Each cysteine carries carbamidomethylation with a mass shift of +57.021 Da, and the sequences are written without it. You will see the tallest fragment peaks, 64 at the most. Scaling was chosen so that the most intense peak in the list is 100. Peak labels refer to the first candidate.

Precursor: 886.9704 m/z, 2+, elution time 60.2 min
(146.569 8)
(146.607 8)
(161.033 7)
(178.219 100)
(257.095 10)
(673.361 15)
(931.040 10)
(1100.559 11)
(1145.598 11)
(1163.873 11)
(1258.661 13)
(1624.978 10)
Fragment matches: y6 (673.361) | b9 (1100.559) | y9 (1145.598) | y10 (1258.661)
Top candidate: VLAACLTEK(+114.04)GAEQLR
Estimated confidence: 60%
Precursor neutral mass: 1771.926 Da

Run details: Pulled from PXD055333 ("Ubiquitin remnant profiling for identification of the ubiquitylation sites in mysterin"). The sample was prepared from Homo sapiens. Conditions of this sample: strain: HEK293T; material: cells; genotype: mysterin RING finger and ATPase mutant (H4014N/K2426A/K2775A) overexpression; extract: K-ε-GG ubiquitin remnant peptide enrichment. Digestion of the proteins employed trypsin. Acquisition details: instrument Orbitrap Fusion Lumos, fragmentation HCD.